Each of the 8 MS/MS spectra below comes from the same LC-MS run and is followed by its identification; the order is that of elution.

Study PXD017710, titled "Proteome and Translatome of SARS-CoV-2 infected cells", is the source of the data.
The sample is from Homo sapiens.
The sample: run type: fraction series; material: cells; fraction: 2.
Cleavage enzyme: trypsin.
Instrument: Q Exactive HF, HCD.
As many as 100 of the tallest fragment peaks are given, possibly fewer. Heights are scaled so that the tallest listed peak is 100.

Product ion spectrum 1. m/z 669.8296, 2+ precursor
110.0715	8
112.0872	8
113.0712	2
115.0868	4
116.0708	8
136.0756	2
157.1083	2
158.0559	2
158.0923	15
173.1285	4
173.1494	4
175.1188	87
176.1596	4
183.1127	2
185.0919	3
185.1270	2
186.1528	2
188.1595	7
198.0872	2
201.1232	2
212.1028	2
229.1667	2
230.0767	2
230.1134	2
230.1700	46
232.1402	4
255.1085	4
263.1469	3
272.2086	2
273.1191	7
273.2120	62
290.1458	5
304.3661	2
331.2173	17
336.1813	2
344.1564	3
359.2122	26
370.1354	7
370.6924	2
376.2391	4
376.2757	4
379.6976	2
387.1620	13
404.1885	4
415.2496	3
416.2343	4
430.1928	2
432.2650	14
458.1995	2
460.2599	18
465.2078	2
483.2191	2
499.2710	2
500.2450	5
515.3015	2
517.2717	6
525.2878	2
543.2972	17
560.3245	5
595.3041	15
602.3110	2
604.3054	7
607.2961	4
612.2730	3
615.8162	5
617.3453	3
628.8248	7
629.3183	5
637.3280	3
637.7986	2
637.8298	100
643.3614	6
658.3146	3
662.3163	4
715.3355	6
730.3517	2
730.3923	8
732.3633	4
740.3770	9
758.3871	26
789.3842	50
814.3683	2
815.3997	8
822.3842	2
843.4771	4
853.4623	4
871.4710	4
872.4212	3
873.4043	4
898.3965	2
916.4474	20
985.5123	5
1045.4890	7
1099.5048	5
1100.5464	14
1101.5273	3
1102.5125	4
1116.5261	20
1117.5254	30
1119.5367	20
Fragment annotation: 175.1188 = y_1 +R, 290.1458 = y_2 +D, 404.1885 = y_3 +N, 517.2717 = y_4 +L, 604.3054 = y_5 +S, 732.3633 = y_6 +Q, 359.2122 = b_1 +[TMT6plex]-E, 460.2599 = b_2 +T, 607.2961 = b_3 +M[Oxidation], 822.3842 = b_5 +QS, 157.1083 = y_1-18, 158.0923 = y_1-17, 273.1191 = y_2-17, 387.1620 = y_3-17, 500.2450 = y_4-17, 715.3355 = y_6-17, 815.3997 = y_7-64, 916.4474 = y_8-64, 543.2972 = b_3-64, 758.3871 = b_5-64, 871.4710 = b_6-64, 985.5123 = b_7-64, 1100.5464 = b_8-64, 331.2173 = a_1, 432.2650 = a_2, 637.8298 = p-64^2, 430.1928 = int. SLND, 112.0872 = imm. R-17, 230.1700 = tag ion
Peptide: [TMT6plex]-ETM[Oxidation]QSLNDR (firm, 99%)
Calculated monoisotopic mass: 1337.6448 Da
Error: -0.1 ppm
Explained intensity: 54%

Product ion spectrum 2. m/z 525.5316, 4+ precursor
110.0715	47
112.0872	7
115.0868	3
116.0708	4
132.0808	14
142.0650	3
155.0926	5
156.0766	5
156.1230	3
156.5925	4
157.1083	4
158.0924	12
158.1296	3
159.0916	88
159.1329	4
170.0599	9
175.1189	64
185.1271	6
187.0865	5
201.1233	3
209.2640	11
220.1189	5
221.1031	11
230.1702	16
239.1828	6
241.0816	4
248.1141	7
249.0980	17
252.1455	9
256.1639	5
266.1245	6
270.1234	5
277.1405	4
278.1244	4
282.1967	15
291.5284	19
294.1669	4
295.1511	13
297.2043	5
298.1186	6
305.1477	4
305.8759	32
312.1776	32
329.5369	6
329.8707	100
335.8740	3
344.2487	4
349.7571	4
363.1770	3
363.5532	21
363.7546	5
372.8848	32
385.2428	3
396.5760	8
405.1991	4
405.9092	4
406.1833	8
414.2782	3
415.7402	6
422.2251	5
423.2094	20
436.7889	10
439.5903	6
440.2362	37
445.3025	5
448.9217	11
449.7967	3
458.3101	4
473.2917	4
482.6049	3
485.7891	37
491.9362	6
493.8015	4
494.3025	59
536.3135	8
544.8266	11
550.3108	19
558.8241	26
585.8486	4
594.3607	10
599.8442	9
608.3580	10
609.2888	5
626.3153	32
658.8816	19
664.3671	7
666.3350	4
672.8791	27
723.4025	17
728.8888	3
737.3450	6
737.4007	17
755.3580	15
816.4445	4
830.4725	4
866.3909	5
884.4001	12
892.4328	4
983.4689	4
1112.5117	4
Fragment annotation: 175.1189 = y_1 +R, 312.1776 = y_2 +H, 156.5925 = y_2^2, 440.2362 = y_3 +Q, 626.3153 = y_4 +W, 755.3580 = y_5 +E, 884.4001 = y_6 +E, 983.4689 = y_7 +V, 1112.5117 = y_8 +E, 436.7889 = b_3^2 +[TMT6plex]-RK[TMT6plex]E, 291.5284 = b_3^3, 494.3025 = b_4^2 +D, 329.8707 = b_4^3, 558.8241 = b_5^2 +E, 372.8848 = b_5^3, 608.3580 = b_6^2 +V, 405.9092 = b_6^3, 672.8791 = b_7^2 +E, 448.9217 = b_7^3, 737.4007 = b_8^2 +E, 491.9362 = b_8^3, 157.1083 = y_1-18, 158.0924 = y_1-17, 294.1669 = y_2-18, 295.1511 = y_2-17, 422.2251 = y_3-18, 423.2094 = y_3-17, 609.2888 = y_4-17, 305.1477 = y_4-17^2, 737.3450 = y_5-18, 866.3909 = y_6-18, 363.7546 = b_2-17^2, 485.7891 = b_4-17^2, 550.3108 = b_5-17^2, 599.8442 = b_6-17^2, 664.3671 = b_7-17^2, 728.8888 = b_8-17^2, 266.1245 = int. QH, 110.0715 = imm. H, 112.0872 = imm. R-17, 159.0916 = imm. W, 230.1702 = tag ion
Peptide: [TMT6plex]-RK[TMT6plex]EDEVEEWQHR (firm, 99%)
Calculated monoisotopic mass: 2098.0961 Da
Error: +0.5 ppm
Explained intensity: 68%

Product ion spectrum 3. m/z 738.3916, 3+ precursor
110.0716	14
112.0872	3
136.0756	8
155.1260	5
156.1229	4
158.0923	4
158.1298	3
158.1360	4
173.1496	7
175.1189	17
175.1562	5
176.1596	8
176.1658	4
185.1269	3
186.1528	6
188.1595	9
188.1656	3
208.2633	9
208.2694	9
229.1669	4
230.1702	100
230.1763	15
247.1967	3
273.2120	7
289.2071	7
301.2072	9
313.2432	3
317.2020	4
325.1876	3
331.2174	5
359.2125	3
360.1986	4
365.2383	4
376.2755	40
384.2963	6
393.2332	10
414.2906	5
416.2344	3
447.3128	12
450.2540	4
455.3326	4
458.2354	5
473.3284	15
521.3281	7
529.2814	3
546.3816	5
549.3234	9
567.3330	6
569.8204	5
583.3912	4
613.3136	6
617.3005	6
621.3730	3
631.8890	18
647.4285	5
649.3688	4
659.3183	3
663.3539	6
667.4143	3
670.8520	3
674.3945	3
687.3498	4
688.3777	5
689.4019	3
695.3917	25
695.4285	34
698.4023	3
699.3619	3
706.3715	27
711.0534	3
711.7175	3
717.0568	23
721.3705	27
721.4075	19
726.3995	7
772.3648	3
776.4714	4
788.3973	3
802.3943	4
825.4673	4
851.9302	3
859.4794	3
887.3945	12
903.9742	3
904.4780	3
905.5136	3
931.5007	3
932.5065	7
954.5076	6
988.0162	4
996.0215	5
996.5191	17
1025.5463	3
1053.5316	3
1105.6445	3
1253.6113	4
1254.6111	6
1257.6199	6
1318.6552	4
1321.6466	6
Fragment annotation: 376.2755 = y_1 +K[TMT6plex], 447.3128 = y_2 +A, 546.3816 = y_3 +V, 647.4285 = y_4 +T, 776.4714 = y_5 +E, 905.5136 = y_6 +E, 631.8890 = y_7^2 +K[TMT6plex], 689.4019 = y_8^2 +D, 317.2020 = b_1 +[TMT6plex]-S, 529.2814 = b_3-64, 772.3648 = b_5-64, 887.3945 = b_6-64, 289.2071 = a_1, 717.0568 = p-64^3, 230.1702 = tag ion
Peptide: [TMT6plex]-SM[Oxidation]ENEDK[TMT6plex]EETVAK[TMT6plex] (good, 90%)
Calculated monoisotopic mass: 2212.1502 Da
Error: +1.3 ppm
Explained intensity: 30%

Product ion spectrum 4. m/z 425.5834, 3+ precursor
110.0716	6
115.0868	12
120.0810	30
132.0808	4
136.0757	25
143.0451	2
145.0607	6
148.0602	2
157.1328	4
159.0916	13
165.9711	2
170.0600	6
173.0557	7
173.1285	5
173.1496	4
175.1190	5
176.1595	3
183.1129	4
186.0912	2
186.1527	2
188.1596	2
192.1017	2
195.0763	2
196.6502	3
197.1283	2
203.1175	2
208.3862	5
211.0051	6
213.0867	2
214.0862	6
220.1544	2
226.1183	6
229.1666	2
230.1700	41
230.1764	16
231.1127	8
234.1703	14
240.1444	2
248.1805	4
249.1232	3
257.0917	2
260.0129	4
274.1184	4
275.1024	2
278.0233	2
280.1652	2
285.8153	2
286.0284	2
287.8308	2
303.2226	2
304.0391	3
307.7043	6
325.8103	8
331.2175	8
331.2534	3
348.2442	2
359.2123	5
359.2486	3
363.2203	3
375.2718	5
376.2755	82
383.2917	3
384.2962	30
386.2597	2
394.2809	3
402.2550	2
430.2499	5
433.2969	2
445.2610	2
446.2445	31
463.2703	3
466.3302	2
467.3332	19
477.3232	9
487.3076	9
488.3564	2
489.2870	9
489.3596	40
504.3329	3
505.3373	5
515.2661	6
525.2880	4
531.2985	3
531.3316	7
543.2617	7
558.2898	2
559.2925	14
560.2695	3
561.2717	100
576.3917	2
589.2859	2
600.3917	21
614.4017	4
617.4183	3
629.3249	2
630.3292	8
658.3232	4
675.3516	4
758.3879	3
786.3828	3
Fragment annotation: 376.2755 = y_1 +K[TMT6plex], 489.3596 = y_2 +I, 617.4183 = y_3 +Q, 331.2175 = b_1 +[TMT6plex]-T, 446.2445 = b_2 +D, 561.2717 = b_3 +D, 658.3232 = b_4 +P, 786.3828 = b_5 +Q, 359.2486 = y_1-17, 600.3917 = y_3-17, 543.2617 = b_3-18, 303.2226 = a_1, 630.3292 = a_4, 758.3879 = a_5, 230.1700 = tag ion
Peptide: [TMT6plex]-TDDPQIK[TMT6plex] (good, 85%); alternatively [TMT6plex]-TDDPQLK[TMT6plex] (speculative, 15%)
Calculated monoisotopic mass: 1273.7284 Da
Error: +0.0 ppm
Explained intensity: 44%

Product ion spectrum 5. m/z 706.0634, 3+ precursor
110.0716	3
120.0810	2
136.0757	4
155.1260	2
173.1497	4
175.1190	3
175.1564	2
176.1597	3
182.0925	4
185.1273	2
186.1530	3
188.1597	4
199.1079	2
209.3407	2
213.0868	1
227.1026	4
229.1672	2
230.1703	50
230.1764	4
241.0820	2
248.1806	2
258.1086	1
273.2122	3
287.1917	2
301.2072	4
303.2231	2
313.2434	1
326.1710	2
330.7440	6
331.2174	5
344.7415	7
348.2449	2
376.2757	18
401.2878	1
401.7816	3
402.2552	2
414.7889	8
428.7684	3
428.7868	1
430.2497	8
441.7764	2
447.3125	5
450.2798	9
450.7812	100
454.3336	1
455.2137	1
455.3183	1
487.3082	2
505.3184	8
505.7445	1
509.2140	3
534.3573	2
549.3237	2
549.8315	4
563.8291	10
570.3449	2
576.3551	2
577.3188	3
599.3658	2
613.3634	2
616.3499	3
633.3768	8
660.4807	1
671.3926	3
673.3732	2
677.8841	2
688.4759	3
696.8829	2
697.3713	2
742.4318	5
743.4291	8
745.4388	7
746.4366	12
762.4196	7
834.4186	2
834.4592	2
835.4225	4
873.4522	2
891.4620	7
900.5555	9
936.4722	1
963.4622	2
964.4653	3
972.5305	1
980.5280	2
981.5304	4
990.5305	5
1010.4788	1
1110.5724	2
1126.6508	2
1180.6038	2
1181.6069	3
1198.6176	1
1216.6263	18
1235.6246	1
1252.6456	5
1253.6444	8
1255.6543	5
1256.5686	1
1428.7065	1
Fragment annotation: 376.2757 = y_1 +K[TMT6plex], 505.3184 = y_2 +E, 633.3768 = y_3 +Q, 762.4196 = y_4 +E, 891.4620 = y_5 +E, 990.5305 = y_6 +V, 1216.6263 = y_8 +PE, 1428.7065 = y_10 +PD, 331.2174 = b_1 +[TMT6plex]-T, 688.4759 = b_2 +K[TMT6plex], 344.7415 = b_2^2, 900.5555 = b_4 +PD, 450.7812 = b_4^2, 1126.6508 = b_6 +PE, 563.8291 = b_6^2, 613.3634 = b_7^2 +V, 677.8841 = b_8^2 +E, 487.3082 = y_2-18, 616.3499 = y_3-17, 873.4522 = y_5-18, 1198.6176 = y_8-18, 441.7764 = b_4-18^2, 303.2231 = a_1, 660.4807 = a_2, 199.1079 = int. PE-28, 213.0868 = int. PD, 227.1026 = int. PE, 258.1086 = int. EQ, 326.1710 = int. PEV, 455.2137 = int. PEVE, 455.3183 = int. K[TMT6plex]P, 570.3449 = int. K[TMT6plex]PD, 230.1703 = tag ion
Peptide: [TMT6plex]-TK[TMT6plex]PDPEVEEQEK[TMT6plex] (firm, 99%)
Calculated monoisotopic mass: 2115.1668 Da
Error: +0.7 ppm
Explained intensity: 57%

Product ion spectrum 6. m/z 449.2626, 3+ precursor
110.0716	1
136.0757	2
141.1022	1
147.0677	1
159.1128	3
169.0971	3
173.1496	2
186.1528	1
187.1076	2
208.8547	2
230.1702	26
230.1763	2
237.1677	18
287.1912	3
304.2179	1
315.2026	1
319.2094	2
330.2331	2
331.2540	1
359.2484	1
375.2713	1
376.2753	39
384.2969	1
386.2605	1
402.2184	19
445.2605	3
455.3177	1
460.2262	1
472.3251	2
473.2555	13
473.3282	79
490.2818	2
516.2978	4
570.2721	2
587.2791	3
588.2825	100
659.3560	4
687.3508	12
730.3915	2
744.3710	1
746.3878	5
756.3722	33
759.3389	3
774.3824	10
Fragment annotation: 376.2753 = y_1 +K[TMT6plex], 473.3282 = y_2 +P, 237.1677 = y_2^2, 287.1912 = b_1 +[TMT6plex]-G, 402.2184 = b_2 +D, 473.2555 = b_3 +A, 588.2825 = b_4 +D, 687.3508 = b_5 +V, 774.3824 = b_6 +S, 359.2484 = y_1-17, 455.3177 = y_2-18, 570.2721 = b_4-18, 756.3722 = b_6-18, 445.2605 = a_3, 659.3560 = a_5, 746.3878 = a_6, 159.1128 = int. VS-28, 169.0971 = int. VS-18, 187.1076 = int. VS, 230.1702 = tag ion
Peptide: [TMT6plex]-GDADVSVPK[TMT6plex] (firm, 99%)
Calculated monoisotopic mass: 1344.7655 Da
Error: +0.4 ppm
Explained intensity: 90%

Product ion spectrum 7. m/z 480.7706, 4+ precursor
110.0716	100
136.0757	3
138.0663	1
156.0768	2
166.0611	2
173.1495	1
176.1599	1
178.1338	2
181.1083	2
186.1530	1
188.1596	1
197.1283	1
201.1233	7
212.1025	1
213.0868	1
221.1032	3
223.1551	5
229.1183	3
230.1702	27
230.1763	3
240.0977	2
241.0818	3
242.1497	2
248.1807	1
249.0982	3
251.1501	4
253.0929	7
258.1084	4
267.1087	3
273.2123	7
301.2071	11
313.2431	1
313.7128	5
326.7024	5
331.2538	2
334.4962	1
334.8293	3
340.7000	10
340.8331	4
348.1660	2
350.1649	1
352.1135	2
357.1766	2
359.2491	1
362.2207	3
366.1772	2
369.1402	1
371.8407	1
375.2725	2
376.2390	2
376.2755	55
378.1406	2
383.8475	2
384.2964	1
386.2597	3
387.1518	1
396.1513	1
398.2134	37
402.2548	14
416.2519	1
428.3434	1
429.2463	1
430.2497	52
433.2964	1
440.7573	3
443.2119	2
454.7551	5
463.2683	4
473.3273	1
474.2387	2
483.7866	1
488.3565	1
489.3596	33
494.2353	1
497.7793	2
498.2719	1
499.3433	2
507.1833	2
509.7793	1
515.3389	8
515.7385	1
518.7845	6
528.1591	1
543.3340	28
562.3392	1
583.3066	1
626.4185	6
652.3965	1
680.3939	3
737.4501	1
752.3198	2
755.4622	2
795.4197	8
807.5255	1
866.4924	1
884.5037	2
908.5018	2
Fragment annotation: 376.2755 = y_1 +K[TMT6plex], 489.3596 = y_2 +I, 626.4185 = y_3 +H, 313.7128 = y_3^2, 755.4622 = y_4 +E, 884.5037 = y_5 +E, 301.2071 = b_1 +[TMT6plex]-A, 430.2497 = b_2 +E, 543.3340 = b_3 +I, 680.3939 = b_4 +H, 340.7000 = b_4^2, 795.4197 = b_5 +D, 398.2134 = b_5^2, 908.5018 = b_6 +L, 454.7551 = b_6^2, 518.7845 = b_7^2 +Q, 583.3066 = b_8^2 +E, 359.2491 = y_1-17, 737.4501 = y_4-18, 866.4924 = y_5-18, 497.7793 = y_6-18^2, 498.2719 = y_6-17^2, 509.7793 = b_7-18^2, 273.2123 = a_1, 402.2548 = a_2, 515.3389 = a_3, 652.3965 = a_4, 201.1233 = int. DL-28, 223.1551 = int. IH-28, 229.1183 = int. DL, 240.0977 = int. QE-18, 242.1497 = int. LQ, 249.0982 = int. EH-18, 251.1501 = int. IH, 253.0929 = int. HD, 258.1084 = int. QE, 267.1087 = int. EH, 357.1766 = int. DLQ, 366.1772 = int. IHD, 369.1402 = int. QEE-18, 378.1406 = int. EEH-18, 387.1518 = int. QEE, 396.1513 = int. EEH, 494.2353 = int. HDLQ, 110.0716 = imm. H, 230.1702 = tag ion
Peptide: [TMT6plex]-AEIHDLQEEHIK[TMT6plex] (firm, 99%)
Calculated monoisotopic mass: 1919.0518 Da
Error: +0.8 ppm
Explained intensity: 84%

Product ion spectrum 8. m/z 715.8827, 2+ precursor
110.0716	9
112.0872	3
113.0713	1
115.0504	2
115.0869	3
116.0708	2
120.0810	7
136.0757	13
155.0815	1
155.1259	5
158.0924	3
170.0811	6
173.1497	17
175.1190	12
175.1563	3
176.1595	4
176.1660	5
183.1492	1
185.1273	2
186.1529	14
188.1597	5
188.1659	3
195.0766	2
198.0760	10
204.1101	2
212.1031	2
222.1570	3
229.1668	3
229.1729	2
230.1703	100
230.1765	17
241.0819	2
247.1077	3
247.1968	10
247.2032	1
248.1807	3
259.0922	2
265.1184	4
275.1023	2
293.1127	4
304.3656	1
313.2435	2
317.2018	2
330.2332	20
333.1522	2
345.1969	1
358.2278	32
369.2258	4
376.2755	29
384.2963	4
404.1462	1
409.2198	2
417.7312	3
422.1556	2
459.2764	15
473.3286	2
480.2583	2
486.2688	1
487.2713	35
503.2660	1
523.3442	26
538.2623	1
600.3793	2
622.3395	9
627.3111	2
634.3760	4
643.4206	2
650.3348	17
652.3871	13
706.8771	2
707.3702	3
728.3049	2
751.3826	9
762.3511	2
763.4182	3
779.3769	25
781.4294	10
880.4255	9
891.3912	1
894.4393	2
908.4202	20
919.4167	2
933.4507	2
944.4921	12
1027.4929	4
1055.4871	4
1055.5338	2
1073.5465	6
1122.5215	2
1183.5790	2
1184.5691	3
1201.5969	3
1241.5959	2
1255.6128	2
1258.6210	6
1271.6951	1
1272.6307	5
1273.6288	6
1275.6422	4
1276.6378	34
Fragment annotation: 376.2755 = y_1 +K[TMT6plex], 523.3442 = y_2 +F, 652.3871 = y_3 +E, 781.4294 = y_4 +E, 944.4921 = y_5 +Y, 358.2278 = b_1 +[TMT6plex]-Q, 487.2713 = b_2 +E, 650.3348 = b_3 +Y, 779.3769 = b_4 +E, 908.4202 = b_5 +E, 1055.4871 = b_6 +F, 634.3760 = y_3-18, 763.4182 = y_4-18, 1055.5338 = y_6-18, 762.3511 = b_4-17, 891.3912 = b_5-17, 330.2332 = a_1, 459.2764 = a_2, 622.3395 = a_3, 751.3826 = a_4, 880.4255 = a_5, 1027.4929 = a_6, 706.8771 = p-18^2, 707.3702 = p-17^2, 241.0819 = int. EE-18, 259.0922 = int. EE, 265.1184 = int. EY-28, 275.1023 = int. EY-18, 293.1127 = int. EY, 404.1462 = int. EYE-18, 422.1556 = int. EYE, 120.0810 = imm. F, 136.0757 = imm. Y, 230.1703 = tag ion
Peptide: [TMT6plex]-QEYEEFK[TMT6plex] (firm, 99%)
Calculated monoisotopic mass: 1429.7495 Da
Error: +0.9 ppm
Explained intensity: 61%